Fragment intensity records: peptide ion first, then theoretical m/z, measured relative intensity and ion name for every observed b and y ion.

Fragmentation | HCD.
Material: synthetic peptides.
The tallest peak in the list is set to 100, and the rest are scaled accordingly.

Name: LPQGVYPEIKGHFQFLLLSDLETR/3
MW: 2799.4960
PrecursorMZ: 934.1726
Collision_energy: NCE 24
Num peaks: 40
175.12 7 y1
211.14 20 b2
276.17 27 y2
339.20 16 b3
396.22 17 b4
405.21 6 y3
495.29 61 b5
518.29 29 y4
633.32 12 y5
658.36 46 b6
660.36 15 b12^2+
720.35 46 y6
733.89 15 b13^2+
741.40 5 y12^2+
797.92 24 b14^2+
809.93 7 y13^2+
833.44 41 y7
838.44 14 y14^2+
871.46 30 b15^2+
884.45 6 b8
902.49 11 y15^2+
946.52 37 y8
959.03 12 y16^2+
984.54 30 b17^2+
997.54 8 b9
1041.08 19 b18^2+
1059.60 19 y9
1072.08 95 y18^2+
1125.63 5 b10
1142.11 11 b20^2+
1153.61 100 y19^2+
1198.65 5 b21^2+
1203.15 12 y20^2+
1206.67 19 y10
1231.66 53 y21^2+
1263.18 6 b22^2+
1295.69 22 y22^2+
1334.73 11 y11
1481.80 10 y12
1675.88 3 y14

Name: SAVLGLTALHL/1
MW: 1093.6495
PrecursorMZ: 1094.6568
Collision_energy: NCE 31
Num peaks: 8
258.14 21 b3
269.16 100 y2
382.24 19 y3
428.25 27 b5
453.28 23 y4
554.33 26 y5
713.42 48 b8
963.56 59 b10

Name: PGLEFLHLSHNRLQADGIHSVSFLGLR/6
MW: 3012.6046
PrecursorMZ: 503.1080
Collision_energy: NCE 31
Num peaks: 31
155.08 6 b2
173.12 1 y3^2+
175.12 19 y1
229.66 4 y4^2+
268.17 3 b3
288.20 8 y2
345.22 100 y3
397.21 3 b4
397.71 8 b7^2+
454.26 3 b8^2+
458.31 19 y4
497.77 1 b9^2+
508.29 1 y9^2+
544.28 3 b5
548.30 2 b14^3+
590.33 2 y16^3+
605.38 3 y5
610.32 3 b16^3+
623.32 1 b11^2+
628.35 4 y17^3+
629.33 10 b17^3+
657.36 3 b6
667.02 3 b18^3+
692.41 9 y6
712.71 2 b19^3+
741.72 2 b20^3+
794.42 2 b7
857.46 1 b15^2+
878.51 1 y8
943.49 7 b17^2+
1000.03 3 b18^2+

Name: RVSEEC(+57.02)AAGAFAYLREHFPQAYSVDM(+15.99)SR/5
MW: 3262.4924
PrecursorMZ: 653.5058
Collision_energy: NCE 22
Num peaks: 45
175.12 1 y1
205.10 1 y3^2+
256.18 4 b2
262.15 2 y2
262.61 4 y4^2+
301.15 10 b5^2+
312.14 7 y5^2+
343.21 3 b3
355.66 9 y6^2+
381.17 22 b6^2+
409.19 6 y3
416.68 35 b7^2+
437.19 5 y7^2+
452.20 25 b8^2+
472.25 18 b4
480.71 5 b9^2+
516.23 1 b10^2+
524.21 37 y4
585.27 8 y10^2+
601.29 30 b5
604.29 6 b16^3+
623.28 17 y5
625.29 2 b12^2+
658.80 1 y11^2+
672.32 2 y16^3+
696.00 1 y17^3+
710.31 30 y6
745.02 9 y18^3+
761.32 20 b6
768.70 9 y19^3+
774.04 4 b20^3+
787.71 100 y20^3+
797.71 41 b21^3+
811.39 80 y21^3+
832.36 25 b7
835.07 47 y22^3+
852.07 12 b22^3+
869.90 4 y14^2+
873.38 3 y7
881.08 13 b23^3+
888.41 10 y23^3+
905.93 2 b16^2+
944.41 1 y8
1047.99 2 b18^2+
1169.53 2 y10